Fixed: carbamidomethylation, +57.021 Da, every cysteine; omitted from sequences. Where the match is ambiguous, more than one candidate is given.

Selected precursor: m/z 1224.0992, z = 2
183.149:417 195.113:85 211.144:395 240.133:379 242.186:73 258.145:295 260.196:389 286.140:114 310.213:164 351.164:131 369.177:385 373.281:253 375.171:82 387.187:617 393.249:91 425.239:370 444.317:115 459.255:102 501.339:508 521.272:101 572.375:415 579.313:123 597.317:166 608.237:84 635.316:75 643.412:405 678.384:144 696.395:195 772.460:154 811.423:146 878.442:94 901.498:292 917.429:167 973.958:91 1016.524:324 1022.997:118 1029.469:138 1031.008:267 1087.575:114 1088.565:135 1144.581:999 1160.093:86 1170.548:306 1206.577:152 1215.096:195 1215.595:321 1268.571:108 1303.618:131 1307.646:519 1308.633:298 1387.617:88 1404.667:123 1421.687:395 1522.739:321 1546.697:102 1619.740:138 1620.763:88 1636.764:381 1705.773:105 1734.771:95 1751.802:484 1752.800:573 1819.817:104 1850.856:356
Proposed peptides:
- EKEPIVDNTNYGADEEAAGALLK [99%]
Elemental formula: C105H167N27O40
Monoisotopic mass: 2446.1864 Da
Intensity explained: 81%
Backbone bonds with an ion: 18 of 22
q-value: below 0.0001
Organism: Homo sapiens
Neutral mass: 2446.184 Da
Stretches of unproven order: E1-K2, P4-I5, G12-A13, L22-K23
Explained peaks:
m/z 183.149: int(PI-CO)
m/z 211.144: int(PI)
m/z 240.133: b2-H2O
m/z 242.186: y2-H2O
m/z 258.145: b2
m/z 260.196: y2
m/z 310.213: int(PIV)
m/z 369.177: b3-H2O
m/z 373.281: y3
m/z 387.187: b3
m/z 425.239: int(PIVD)
m/z 444.317: y4
m/z 501.339: y5
m/z 572.375: y6
m/z 579.313: b5-H2O
m/z 597.317: b5
m/z 643.412: y7
m/z 678.384: b6-H2O
m/z 696.395: b6
m/z 772.460: y8
m/z 811.423: b7
m/z 901.498: y9
m/z 917.429: y18-NH3^2
m/z 1016.524: y10
m/z 1031.008: y20^2
m/z 1144.581: y12
m/z 1215.096: p-H2O^2
m/z 1215.595: p-NH3^2
m/z 1303.618: b11
m/z 1307.646: y13
m/z 1404.667: y14-NH3
m/z 1421.687: y14
m/z 1522.739: y15
m/z 1546.697: b14
m/z 1619.740: y16-NH3
m/z 1636.764: y16
m/z 1734.771: y17-NH3
m/z 1751.802: y17
m/z 1752.800: y17 M+1
m/z 1850.856: y18

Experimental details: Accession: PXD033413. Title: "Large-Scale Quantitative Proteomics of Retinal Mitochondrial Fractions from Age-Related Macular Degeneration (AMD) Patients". The sample comes from Homo sapiens. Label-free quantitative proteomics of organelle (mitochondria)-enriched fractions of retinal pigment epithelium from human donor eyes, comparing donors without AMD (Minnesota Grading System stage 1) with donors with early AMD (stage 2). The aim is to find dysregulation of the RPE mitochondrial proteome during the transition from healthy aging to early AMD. The digesting enzyme was trypsin. Source instrument: Orbitrap Fusion Lumos.